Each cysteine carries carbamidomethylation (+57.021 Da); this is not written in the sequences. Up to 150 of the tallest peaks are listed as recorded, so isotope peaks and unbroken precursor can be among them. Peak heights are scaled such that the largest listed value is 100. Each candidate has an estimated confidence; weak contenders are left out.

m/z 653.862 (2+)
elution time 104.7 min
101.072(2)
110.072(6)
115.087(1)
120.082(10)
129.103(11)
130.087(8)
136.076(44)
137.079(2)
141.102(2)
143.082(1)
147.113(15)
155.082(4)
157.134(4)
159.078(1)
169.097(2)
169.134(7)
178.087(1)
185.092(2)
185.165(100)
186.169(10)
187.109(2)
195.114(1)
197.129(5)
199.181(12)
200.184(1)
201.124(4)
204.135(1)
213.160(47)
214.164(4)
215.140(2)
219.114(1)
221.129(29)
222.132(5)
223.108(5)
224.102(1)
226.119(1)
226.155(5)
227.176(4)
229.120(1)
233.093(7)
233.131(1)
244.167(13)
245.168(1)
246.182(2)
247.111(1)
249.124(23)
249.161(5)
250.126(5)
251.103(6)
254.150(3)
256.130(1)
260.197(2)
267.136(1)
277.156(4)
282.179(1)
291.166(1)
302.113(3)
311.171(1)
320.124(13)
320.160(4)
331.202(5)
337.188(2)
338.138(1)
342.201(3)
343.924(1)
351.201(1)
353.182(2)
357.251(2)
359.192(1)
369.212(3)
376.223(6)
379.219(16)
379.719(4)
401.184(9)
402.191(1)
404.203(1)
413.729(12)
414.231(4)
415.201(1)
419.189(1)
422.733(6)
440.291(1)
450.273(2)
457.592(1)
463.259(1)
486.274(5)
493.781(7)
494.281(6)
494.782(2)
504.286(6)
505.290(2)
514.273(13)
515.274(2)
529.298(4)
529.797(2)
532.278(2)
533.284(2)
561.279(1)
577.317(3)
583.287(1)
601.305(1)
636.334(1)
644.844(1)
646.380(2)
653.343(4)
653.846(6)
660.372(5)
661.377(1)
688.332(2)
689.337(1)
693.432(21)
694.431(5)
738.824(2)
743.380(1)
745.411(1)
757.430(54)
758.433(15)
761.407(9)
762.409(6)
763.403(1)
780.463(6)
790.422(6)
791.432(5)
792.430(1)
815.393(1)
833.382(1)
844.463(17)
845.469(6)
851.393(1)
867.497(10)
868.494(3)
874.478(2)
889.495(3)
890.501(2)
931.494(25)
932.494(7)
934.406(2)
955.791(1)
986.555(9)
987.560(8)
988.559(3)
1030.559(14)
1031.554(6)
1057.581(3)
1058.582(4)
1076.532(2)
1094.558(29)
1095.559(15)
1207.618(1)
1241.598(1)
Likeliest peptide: VIYSSPGVM(ox)LPK
Probability: 99%
Alternative assignments: none found
PTMs: oxidation on M9 | Chemical formula: C60H99N13O17S | Calculated mass: 1305.7003 Da | Protein's organism: Homo sapiens | Measured neutral mass: 1305.709 Da | Residues the ladder does not order: V1-I2, G7-V8
Ions assigned:
y1 147.113
y2 244.167
y3 357.251
y4 504.286
y6 660.372
y7 757.430
y7++ 379.219
y8 844.463
y8++ 422.733
y9 931.494
y10 1094.558
b2 213.160
b3 376.223
b4 463.259
y1-H2O 129.103
y1-NH3 130.087
y2-H2O 226.155
y4-CH4SO 440.291
y4-H2O 486.274
y7-CH4SO 693.432
y8-CH4SO 780.463
y8-H2O++ 413.729
y9-CH4SO 867.497
y10-CH4SO 1030.559
b5-H2O 532.278
a2 185.165
int. PG 155.082
int. SP 185.092
int. YS-CO 223.108
int. YS-H2O 233.093
int. VM(ox) 247.111
int. IY-CO 249.161
int. YS 251.103
int. PGV 254.150
int. IY 277.156
int. YSS-H2O 320.124
int. YSS 338.138
int. PGVM(ox) 401.184
int. PGVM(ox)L 514.273
immonium Y 136.076
immonium Y isotope 137.079
a2 isotope 186.169
b2 isotope 214.164
y2 isotope 245.168
y7++ isotope 379.719
int. PGVM(ox) isotope 402.191
y8-H2O++ isotope 414.231
y4 isotope 505.290
int. PGVM(ox)L isotope 515.274
y6 isotope 661.377
y7-CH4SO isotope 694.431
y7 isotope 758.433
y8 isotope 845.469
y9-CH4SO isotope 868.494
y9 isotope 932.494
y10-CH4SO isotope 1031.554
y10 isotope 1095.559

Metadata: The sample originates from Homo sapiens. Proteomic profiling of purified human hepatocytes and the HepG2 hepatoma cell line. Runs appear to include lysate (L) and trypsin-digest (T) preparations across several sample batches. Sample details: method: Q Exactive, LC-MS/MS. Fragmentation was done with HCD.